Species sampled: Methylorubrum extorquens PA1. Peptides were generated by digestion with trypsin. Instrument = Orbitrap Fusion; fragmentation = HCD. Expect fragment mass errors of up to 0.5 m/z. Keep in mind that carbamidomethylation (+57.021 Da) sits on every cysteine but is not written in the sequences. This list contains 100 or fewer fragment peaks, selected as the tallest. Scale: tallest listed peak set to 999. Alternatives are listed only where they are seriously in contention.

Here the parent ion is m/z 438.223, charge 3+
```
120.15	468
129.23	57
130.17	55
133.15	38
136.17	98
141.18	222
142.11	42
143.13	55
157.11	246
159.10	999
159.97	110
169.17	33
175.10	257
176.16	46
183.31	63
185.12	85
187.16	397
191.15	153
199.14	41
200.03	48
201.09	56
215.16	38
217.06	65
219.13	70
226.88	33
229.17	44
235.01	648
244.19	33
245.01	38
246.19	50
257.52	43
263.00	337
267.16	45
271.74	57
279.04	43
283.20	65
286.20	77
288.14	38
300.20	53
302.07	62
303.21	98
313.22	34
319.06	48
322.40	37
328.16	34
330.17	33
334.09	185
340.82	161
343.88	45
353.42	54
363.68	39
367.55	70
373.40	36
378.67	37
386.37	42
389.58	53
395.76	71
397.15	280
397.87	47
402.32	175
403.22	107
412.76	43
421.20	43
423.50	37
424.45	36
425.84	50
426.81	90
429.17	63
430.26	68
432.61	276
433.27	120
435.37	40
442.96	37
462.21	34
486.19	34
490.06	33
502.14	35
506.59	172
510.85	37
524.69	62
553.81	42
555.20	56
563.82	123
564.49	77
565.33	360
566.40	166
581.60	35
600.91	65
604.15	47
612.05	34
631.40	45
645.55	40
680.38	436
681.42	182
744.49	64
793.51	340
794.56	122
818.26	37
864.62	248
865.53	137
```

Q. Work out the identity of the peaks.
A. 175.10 y1, 303.21 y2, 402.32 y3, 565.33 y4, 680.38 y5, 340.82 y5^2, 793.51 y6, 397.15 y6^2, 864.62 y7, 506.59 y8^2, 563.82 y9^2, 187.16 b2, 302.07 b3, 157.11 y1-18, 159.10 a2, 120.15 F immonium, 136.17 Y immonium, 566.40 y4+i, 681.42 y5+i, 794.56 y6+i, 865.53 y7+i

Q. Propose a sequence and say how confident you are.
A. {"DADFALDYVKR": "high"}

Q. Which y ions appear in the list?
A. y1, y2, y3, y4, y5, y6, y7, y8 and y9.